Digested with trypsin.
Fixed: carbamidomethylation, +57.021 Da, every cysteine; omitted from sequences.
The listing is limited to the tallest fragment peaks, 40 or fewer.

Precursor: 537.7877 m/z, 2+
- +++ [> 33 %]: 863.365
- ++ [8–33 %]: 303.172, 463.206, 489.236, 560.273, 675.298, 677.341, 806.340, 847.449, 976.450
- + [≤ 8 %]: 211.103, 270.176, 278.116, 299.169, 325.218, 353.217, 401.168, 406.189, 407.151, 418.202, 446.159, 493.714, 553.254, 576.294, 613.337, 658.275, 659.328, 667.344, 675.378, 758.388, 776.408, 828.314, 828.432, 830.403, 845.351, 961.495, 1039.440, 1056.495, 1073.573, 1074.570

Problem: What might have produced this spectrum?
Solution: INAVTIGSGDK (99%)

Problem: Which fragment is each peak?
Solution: 677.34 y7, 463.21 y5, 847.45 y9, 776.41 y8, 576.29 y6, 299.17 b3, 1074.57 precursor, 211.10 b2-17, 406.19 y4, 961.50 y10, 659.33 y7-18
Probably co-isolated: VIGMDAADQR (2+), giving 418.20 y3, 489.24 y4, 560.27 y5, 675.30 y6, 806.34 y7, 863.37 y8, 976.45 y9